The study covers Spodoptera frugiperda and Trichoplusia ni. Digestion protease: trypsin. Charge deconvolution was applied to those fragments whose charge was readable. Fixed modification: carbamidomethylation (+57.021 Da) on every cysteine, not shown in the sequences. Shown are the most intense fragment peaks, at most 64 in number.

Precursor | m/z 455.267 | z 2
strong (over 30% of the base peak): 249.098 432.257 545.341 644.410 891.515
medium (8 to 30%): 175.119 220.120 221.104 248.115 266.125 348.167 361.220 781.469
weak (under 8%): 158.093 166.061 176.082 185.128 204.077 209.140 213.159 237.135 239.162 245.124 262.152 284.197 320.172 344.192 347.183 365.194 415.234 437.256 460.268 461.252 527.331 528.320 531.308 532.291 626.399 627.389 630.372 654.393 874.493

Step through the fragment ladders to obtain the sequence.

Neutral precursor mass: 908.519 Da, from m/z 455.267 at charge 2+.

y series, read from the C-terminus, starting from water plus a proton (19.018):
y1 175.119: +156.101 = R
y2 262.152: +87.033 = S
y3 361.220: +99.068 = V
y4 432.257: +71.037 = A
y5 545.341: +113.084 = L/I
y6 644.410: +99.069 = V
y7 781.469: +137.059 = H
From the end of the y ladder to the whole peptide (MH+): 128.06 = Q

b series read N-terminus first; origin at a proton (1.007):
b2 266.125: +265.118 = possibly H + Q
b3 365.194: +99.069 = V

The matched peptide is QHVLAVSR, calculated mass 908.519 Da. The ladders do not distinguish L from I.

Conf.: 99%
Explained peaks: y(1) at 175.12; y(2) at 262.15; y(3) at 361.22; y(4) at 432.26; y(5) at 545.34; y(6) at 644.41; y(7) at 781.47; b(2) at 266.13; b(3) at 365.19; y(1)-NH3 at 158.09; y(2)-NH3 at 245.12; y(3)-NH3 at 344.19; y(4)-NH3 at 415.23; y(5)-H2O at 527.33; y(5)-NH3 at 528.32; y(6)-H2O at 626.40; y(6)-NH3 at 627.39; b(2)-H2O at 248.12; b(2)-NH3 at 249.10; b(3)-H2O at 347.18; b(3)-NH3 at 348.17; b(4)-H2O at 460.27; b(4)-NH3 at 461.25; b(5)-H2O at 531.31; b(5)-NH3 at 532.29; b(6)-H2O at 630.37; LA internal at 185.13; HV-CO internal at 209.14; VL internal at 213.16; HV internal at 237.14; VLA internal at 284.20